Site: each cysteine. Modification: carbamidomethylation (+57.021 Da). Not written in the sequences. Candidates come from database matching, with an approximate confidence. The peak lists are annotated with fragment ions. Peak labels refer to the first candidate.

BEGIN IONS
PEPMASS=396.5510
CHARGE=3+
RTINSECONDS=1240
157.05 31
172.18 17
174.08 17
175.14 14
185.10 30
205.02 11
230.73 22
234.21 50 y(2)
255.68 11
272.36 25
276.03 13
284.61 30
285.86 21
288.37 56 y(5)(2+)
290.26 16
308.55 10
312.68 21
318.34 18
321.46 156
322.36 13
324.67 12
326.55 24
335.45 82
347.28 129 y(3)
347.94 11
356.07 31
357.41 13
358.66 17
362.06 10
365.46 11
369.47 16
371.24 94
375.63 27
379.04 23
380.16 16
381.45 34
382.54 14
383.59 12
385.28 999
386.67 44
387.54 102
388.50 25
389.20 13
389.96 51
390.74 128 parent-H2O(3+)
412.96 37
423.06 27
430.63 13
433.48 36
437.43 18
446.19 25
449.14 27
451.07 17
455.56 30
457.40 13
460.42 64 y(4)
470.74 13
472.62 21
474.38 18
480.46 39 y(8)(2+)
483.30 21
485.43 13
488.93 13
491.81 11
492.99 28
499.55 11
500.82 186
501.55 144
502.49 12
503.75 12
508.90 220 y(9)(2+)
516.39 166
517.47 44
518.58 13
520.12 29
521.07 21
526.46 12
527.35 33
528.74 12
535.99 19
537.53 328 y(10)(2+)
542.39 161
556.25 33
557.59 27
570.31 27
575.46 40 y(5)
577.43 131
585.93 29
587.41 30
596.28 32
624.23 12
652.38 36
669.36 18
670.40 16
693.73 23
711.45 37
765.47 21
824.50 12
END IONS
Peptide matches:
1. NGGDRIDIISK - 0.99
Molecular formula: C49H86N16O18
Calculated mass: 1186.6306 Da
Mass error: +0.5 ppm
Share of listed intensity explained: 21%
Cleavages seen: 7 of 10
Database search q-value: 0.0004
Organism: Acetobacterium wieringae
Measured neutral mass: 1186.631 Da

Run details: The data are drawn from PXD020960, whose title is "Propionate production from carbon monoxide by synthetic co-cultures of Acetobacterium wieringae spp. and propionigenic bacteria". Species listed for the study: Acetobacterium wieringae and Anaerotignum neopropionicum DSM 3847. Experimental condition: strain: Acetobacterium wieringae strain JM + Anaerotignum neopropionicum DSM 3847; material: cell pellet; treatment: carbon monoxide with 20 mM acetate; medium: basal medium with 1 mM formate, 0.1 g/L yeast extract, 20 mM acetate, CO/N2/CO2 (50:30:20) headspace; time: day 15; extract: SDS lysate, in-gel trypsin digest; fraction: gel slice 2. The proteins had been digested by trypsin. Spectra from LTQ Orbitrap, fragmentation method CID. Fragments were measured at unit resolution, so match them within 0.5 m/z.